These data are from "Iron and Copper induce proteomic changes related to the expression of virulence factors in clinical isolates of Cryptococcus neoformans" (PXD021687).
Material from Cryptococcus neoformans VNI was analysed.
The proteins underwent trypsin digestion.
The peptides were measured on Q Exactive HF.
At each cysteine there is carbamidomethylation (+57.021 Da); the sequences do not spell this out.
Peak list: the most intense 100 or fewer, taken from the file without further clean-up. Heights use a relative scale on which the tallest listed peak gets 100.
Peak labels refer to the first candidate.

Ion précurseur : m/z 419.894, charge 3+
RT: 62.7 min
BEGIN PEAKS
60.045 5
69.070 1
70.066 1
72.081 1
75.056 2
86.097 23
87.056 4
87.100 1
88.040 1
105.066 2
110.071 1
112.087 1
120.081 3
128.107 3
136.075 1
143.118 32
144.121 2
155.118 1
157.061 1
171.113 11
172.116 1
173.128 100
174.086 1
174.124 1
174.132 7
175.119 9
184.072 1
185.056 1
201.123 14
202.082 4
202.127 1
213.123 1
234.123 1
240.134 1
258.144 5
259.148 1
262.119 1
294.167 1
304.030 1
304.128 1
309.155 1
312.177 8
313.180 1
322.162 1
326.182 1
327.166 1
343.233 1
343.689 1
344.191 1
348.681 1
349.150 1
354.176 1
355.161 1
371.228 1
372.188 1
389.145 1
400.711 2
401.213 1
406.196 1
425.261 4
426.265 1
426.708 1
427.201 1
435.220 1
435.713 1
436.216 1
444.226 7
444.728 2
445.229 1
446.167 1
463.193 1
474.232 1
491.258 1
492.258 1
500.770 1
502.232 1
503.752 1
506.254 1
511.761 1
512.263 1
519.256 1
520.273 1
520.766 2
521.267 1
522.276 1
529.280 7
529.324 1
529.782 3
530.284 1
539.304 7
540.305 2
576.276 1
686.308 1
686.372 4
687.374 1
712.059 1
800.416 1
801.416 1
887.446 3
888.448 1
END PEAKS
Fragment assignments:
y1 +R: 175.119
y2 +H: 312.177
y3 +I: 425.261
y4 +N: 539.304
y5 +F: 686.372
y5²⁺: 343.689
y6 +N: 800.416
y6²⁺: 400.711
y7 +S: 887.446
y7²⁺: 444.226
y8²⁺ +I: 500.770
y9²⁺ +G: 529.280
b2 +SI: 201.123
b3 +G: 258.144
b4 +I: 371.228
y2-H2O: 294.167
y7-H2O²⁺: 435.220
y7-NH3²⁺: 435.713
y9-H2O²⁺: 520.273
y9-NH3²⁺: 520.766
b3-H2O: 240.134
a1: 60.045
a2: 173.128
a4: 343.233
int IG-CO: 143.118
int IG: 171.113
int SN-CO: 174.086
int SN-H2O: 184.072
int SN: 202.082
int NF-CO: 234.123
int NF: 262.119
int SNF: 349.150
int GISN: 372.188
int SNFN: 463.193
int FNIH: 512.263
imm. L/I: 86.097
imm. N: 87.056
imm. H: 110.071
imm. R-NH3: 112.087
imm. F: 120.081
imm. L/I isotope: 87.100
int IG-CO isotope: 144.121
int IG isotope: 172.116
a2 isotope: 174.132
b2 isotope: 202.127
b3 isotope: 259.148
y2 isotope: 313.180
y5²⁺ isotope: 344.191
y6²⁺ isotope: 401.213
y3 isotope: 426.265
y7-NH3²⁺ isotope: 436.216
y7²⁺ isotope: 444.728
y7²⁺ 2nd isotope: 445.229
y9-NH3²⁺ isotope: 521.267
y9²⁺ isotope: 529.782
y9²⁺ 2nd isotope: 530.284
y4 isotope: 540.305
y5 isotope: 687.374
y6 isotope: 801.416
y7 isotope: 888.448
Rank 1: SIGISNFNIHR (prob. 0.99)
PTMs: none | Calculated mass: 1256.6626 Da | Bonds covered: 9 of 10 | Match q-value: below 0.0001 | Source protein: Alcohol dehydrogenase (NADP ) (CNAG_01896, J9VUF9) | Location: 165-175 | Organism: Cryptococcus neoformans | Precursor neutral mass: 1256.660 Da | Order taken from the database: S1-I2